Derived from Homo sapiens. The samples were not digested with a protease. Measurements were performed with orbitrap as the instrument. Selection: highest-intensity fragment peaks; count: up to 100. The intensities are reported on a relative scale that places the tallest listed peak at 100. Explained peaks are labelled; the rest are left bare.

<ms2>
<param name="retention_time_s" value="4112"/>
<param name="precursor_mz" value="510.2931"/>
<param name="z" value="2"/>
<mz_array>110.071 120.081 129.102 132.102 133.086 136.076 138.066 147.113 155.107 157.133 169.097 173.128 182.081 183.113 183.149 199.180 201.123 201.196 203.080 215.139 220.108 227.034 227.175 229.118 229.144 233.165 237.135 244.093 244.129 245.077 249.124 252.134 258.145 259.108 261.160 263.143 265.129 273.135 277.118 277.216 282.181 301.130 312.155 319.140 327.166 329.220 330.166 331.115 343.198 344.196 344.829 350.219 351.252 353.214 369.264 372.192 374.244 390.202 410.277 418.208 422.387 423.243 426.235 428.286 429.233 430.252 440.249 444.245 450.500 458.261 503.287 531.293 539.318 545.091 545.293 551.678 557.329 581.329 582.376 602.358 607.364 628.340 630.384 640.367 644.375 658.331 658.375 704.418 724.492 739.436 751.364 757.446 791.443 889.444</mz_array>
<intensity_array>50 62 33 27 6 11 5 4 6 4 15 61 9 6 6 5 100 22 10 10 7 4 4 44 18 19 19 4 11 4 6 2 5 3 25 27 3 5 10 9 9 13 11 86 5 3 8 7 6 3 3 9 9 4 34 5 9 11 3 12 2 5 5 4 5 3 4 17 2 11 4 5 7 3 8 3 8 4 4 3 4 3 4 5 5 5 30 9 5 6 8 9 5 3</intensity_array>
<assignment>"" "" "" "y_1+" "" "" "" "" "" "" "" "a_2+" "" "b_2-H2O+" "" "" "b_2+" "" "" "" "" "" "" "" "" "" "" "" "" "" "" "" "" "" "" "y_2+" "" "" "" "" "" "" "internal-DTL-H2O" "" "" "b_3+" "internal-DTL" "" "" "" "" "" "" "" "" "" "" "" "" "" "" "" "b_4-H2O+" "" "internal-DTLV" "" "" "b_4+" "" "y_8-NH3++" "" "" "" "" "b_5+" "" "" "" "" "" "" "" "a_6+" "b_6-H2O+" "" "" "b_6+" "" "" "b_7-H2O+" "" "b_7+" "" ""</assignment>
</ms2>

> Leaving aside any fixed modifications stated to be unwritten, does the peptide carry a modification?
None.

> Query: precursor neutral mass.
It is 1018.572 Da, since (m/z − 1.00728) × 2 gives that value.

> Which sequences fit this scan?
{"SLKDTLVML": 0.99}

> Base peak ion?
The peak at m/z 201.123 is the ion b_2+, which here means the first 2 residues (SL), charge 1+.

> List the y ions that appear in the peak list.
y1 and y2.

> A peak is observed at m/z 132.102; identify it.
m/z 132.102: y_1+, the last residue (L), charge 1+.

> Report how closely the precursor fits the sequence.
-1.6 ppm, based on a calculated m/z of 510.2939.